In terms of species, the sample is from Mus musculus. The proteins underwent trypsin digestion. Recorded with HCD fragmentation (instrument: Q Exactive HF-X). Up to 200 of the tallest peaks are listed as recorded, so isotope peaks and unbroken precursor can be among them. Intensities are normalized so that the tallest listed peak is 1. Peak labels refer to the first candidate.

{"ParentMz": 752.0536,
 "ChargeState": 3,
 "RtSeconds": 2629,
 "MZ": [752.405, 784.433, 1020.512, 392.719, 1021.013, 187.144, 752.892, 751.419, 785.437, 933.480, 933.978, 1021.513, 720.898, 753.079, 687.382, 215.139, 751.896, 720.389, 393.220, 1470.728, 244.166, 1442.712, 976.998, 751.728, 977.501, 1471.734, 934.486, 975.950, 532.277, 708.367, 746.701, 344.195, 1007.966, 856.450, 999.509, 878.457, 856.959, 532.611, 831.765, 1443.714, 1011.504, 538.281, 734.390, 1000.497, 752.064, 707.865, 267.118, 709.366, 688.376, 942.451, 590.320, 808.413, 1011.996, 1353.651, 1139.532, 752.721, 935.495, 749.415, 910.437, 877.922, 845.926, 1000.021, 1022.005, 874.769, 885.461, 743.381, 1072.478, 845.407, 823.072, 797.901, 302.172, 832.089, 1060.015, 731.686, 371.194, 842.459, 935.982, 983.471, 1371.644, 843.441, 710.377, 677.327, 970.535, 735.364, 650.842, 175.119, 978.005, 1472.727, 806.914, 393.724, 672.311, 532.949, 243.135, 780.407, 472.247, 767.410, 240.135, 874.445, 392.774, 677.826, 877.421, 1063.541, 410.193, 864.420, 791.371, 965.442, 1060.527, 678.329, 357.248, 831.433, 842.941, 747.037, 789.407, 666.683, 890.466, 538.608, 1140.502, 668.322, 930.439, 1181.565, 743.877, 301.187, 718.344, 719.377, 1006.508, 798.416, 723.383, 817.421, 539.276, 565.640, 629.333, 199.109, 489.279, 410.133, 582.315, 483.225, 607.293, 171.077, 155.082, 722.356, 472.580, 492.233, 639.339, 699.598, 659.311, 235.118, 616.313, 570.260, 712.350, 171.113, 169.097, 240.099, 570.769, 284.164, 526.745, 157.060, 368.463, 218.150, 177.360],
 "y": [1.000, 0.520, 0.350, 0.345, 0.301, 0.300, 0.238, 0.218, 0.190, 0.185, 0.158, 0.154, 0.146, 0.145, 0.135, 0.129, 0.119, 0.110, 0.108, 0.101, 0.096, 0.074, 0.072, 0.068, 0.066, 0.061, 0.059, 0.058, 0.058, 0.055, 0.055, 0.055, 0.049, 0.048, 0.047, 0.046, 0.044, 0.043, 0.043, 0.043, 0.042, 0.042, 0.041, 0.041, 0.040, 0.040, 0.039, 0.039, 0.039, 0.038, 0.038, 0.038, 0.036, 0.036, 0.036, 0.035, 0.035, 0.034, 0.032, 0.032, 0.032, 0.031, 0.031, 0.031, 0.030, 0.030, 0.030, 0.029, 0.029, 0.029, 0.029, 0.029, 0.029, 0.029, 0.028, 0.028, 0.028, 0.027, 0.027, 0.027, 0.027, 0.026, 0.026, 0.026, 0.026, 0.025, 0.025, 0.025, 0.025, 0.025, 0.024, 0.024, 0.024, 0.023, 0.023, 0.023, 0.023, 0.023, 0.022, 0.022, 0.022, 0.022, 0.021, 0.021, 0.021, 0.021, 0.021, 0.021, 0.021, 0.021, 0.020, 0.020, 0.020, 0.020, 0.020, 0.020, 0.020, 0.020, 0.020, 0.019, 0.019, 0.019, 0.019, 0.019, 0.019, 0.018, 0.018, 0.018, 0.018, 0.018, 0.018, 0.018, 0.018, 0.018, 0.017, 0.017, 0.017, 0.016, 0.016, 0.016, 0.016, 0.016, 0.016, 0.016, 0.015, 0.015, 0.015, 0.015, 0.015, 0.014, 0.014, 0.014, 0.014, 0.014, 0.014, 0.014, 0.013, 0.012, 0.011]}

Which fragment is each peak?
784.433 is y8 | 1020.512 is y21^2 | 392.719 is y8^2 | 1021.013 is y21^2+i | 187.144 is a2 | 785.437 is y8+i | 933.480 is y19^2 | 933.978 is y19^2+i | 1021.513 is y21^2+2i | 687.382 is y7 | 215.139 is b2 | 393.220 is y8^2+i | 1470.728 is b15 | 976.998 is y20^2 | 977.501 is y20^2+i | 1471.734 is b15+i | 934.486 is y19^2+2i | 344.195 is y7^2 | 1011.504 is y21-18^2 | 590.320 is y6 | 1353.651 is b14-18 | 302.172 is b3 | 371.194 is b4-18 | 1371.644 is b14 | 843.441 is b8 | 677.327 is b14-18^2 | 970.535 is y10 | 175.119 is y1 | 978.005 is y20^2+2i | 1472.727 is b15+2i | 393.724 is y8^2+2i | 472.247 is y5-17 | 767.410 is y8-17 | 874.445 is b18-18^2 | 677.826 is b14-18^2+i | 678.329 is b14-18^2+2i | 199.109 is internal PT | 489.279 is y5 | 607.293 is b12^2 | 171.113 is internal AV | 284.164 is b3-18

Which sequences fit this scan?
TLSSPSNRPSGEASVPPTSAVGR (very strong)

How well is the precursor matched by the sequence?
By calculation the m/z is 752.0523, which means an error of +1.8 ppm.

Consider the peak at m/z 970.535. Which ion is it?
Identity of m/z 970.535: y10 - the last 10 residues (SVPPTSAVGR), charge 1+.

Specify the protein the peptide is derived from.
Isoform 2 of Ataxin-2-like protein (Atxn2l, Q7TQH0-2), residues 419 to 441; the same sequence is also encoded elsewhere (other genes: 1).

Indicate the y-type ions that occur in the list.
y1, y5, y6, y7, y8, y10, y19, y20 and y21.